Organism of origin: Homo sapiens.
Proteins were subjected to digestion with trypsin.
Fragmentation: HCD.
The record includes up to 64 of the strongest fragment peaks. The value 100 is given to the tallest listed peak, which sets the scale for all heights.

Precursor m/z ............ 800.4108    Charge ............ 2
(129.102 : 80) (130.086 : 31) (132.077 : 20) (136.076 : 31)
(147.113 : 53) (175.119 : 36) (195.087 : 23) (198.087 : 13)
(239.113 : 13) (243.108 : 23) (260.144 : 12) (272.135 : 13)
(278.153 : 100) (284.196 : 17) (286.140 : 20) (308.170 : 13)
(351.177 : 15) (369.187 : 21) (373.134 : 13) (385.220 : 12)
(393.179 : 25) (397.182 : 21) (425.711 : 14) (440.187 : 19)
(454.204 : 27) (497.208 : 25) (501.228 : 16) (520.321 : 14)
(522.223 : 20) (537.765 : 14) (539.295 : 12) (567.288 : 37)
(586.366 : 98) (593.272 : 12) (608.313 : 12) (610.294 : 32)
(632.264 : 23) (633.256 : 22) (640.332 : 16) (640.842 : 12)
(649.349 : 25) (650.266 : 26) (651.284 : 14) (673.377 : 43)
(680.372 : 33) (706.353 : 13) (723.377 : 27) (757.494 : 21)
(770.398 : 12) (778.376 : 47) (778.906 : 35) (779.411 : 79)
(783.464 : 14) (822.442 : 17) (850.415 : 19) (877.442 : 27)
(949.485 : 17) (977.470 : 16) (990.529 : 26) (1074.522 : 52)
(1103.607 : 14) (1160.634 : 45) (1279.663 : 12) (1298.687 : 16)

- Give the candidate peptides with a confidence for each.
  1) (+43.01)-TGTHGLLVKQEDMK (0.99)

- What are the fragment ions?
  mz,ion
129.102,y1-H2O
130.086,y1-NH3
147.113,y1
260.144,y2-H2O
278.153,y2
284.196,int. GLL
308.170,int. HGL
373.134,int. QED
393.179,y3
440.187,b4
497.208,b5
501.228,int. KQED
522.223,y4
610.294,b6
632.264,y5-H2O
633.256,y5-NH3
640.842,y11-NH3 2+
649.349,y11 2+
723.377,b7
778.376,y6
822.442,b8
877.442,y7
990.529,y8
1103.607,y9
1160.634,y10